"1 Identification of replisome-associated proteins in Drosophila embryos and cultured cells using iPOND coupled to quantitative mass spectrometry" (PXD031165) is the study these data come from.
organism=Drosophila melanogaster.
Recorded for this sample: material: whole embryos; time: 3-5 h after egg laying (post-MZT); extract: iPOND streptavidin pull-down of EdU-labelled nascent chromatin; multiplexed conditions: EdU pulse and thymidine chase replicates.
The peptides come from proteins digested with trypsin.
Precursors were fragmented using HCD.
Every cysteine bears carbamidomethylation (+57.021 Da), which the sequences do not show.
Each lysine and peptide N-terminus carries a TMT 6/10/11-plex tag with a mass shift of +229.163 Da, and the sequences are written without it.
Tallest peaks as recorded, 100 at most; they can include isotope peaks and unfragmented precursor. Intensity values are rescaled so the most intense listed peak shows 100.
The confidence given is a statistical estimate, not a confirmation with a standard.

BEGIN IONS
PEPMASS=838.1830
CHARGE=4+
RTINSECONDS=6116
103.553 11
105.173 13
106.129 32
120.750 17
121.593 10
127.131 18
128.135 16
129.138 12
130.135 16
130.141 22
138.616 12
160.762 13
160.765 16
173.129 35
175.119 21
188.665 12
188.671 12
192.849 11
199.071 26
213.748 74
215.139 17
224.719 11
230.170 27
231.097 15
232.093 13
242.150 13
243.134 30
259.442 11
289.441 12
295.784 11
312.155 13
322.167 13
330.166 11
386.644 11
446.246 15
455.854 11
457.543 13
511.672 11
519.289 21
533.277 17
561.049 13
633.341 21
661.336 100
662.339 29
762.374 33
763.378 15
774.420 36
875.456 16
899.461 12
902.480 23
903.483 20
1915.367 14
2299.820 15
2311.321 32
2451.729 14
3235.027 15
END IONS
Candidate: SESQLQLSLESLEESELETLINEGSSLR
Match confidence: 0.90
Modified residues: only the fixed ones | Chemical formula: C138[13C]4H238N35[15N]O56 | Calculated monoisotopic mass: 3348.6987 Da | Error: +1.3 ppm | Intensity explained: 47% | Bond coverage: 9 of 27 | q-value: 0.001 | Observed mass: 3348.703 Da | Stretches of unproven order: S1-E2, L7-L20, N22-E23, G24-L27
Labelled peaks: 127.131 [tag reporter]; 128.135 [tag reporter]; 129.138 [tag reporter]; 130.135 [tag reporter]; 130.141 [tag reporter]; 175.119 [y1]; 230.170 [cleaved tag]; 232.093 [GSS internal]; 312.155 [SLE-H2O internal]; 330.166 [SLE internal]; 446.246 [b2]; 519.289 [y5]; 533.277 [b3]; 633.341 [a4]; 661.336 [b4]; 662.339 [b4 M+1]; 762.374 [y7]; 763.378 [y7 M+1]; 774.420 [b5]; 875.456 [y8]; 902.480 [b6]; 903.483 [b6 M+1]